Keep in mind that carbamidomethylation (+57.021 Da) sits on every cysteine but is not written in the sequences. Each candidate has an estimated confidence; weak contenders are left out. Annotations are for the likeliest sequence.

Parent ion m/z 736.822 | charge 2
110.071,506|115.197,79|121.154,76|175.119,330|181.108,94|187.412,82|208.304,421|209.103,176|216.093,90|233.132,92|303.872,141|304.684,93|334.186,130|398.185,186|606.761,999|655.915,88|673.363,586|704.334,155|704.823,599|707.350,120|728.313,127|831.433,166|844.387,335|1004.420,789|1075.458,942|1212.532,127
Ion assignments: y1 175.12, y8 844.39, y9 1004.42, y10 1075.46, y11^2+ 606.76, b3 398.19, b3-CH4SO 334.19, a2 233.13, parent-CH4SO^2+ 704.82, parent-NH3^2+ 728.31, int. HA-CO 181.11, int. HA 209.10, imm(H) 110.07
Possible sequences:
1) M(ox)LHACTSEGSAHR [good, 90%]
Matched intensity: 70%
Bonds covered: 5 of 12
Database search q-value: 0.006
Species: Homo sapiens
Measured neutral mass: 1471.629 Da
Order taken from the database: M1-L2, T6-H12

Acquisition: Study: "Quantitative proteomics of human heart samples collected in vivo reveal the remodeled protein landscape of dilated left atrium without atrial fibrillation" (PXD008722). Sampled organism(s): Homo sapiens. Sample details: material: right atrium biopsy; clinical group: mitral valve regurgitation; fraction: 12. Digestion: trypsin. The measurements used Q Exactive as the mass spectrometer and HCD for fragmentation.